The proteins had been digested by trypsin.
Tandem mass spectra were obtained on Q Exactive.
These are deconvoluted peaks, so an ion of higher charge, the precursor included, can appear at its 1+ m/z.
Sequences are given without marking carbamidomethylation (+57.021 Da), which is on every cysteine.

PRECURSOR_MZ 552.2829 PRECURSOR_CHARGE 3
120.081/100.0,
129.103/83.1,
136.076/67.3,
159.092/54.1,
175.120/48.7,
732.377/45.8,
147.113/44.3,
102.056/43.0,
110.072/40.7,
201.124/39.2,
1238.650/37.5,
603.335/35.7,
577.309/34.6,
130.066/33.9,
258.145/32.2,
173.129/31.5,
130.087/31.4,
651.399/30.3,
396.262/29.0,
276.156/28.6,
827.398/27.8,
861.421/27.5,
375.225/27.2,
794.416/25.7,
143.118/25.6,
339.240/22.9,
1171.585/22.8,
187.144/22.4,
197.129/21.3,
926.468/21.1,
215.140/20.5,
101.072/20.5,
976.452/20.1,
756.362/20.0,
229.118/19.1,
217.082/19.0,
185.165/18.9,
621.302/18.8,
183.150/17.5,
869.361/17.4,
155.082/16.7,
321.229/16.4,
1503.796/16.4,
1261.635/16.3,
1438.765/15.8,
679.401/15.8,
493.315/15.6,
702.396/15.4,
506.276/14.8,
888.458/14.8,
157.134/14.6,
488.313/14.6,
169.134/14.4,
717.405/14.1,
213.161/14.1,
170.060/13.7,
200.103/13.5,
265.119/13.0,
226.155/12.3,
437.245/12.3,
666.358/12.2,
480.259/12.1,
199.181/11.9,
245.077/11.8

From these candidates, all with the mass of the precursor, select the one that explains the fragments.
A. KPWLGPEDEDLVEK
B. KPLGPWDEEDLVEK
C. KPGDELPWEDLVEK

Candidate B: KPLGPWDEEDLVEK. Number of matched b and y ions: 9 for A, 14 for B and 7 for C.

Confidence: 0.99
Peaks accounted for:
mz,ion
102.056,imm(E)
129.103,y1-H2O+
130.087,y1-NH3+
147.113,y1+
159.092,imm(W)
226.155,b2+
258.145,y2-H2O+
276.156,y2+
321.229,b3-H2O+
339.240,b3+
375.225,y3+
396.262,b4+
488.313,y4+
493.315,b5+
603.335,y5+
651.399,a6+
679.401,b6+
732.377,y6+
794.416,b7+
861.421,y7+
976.452,y8+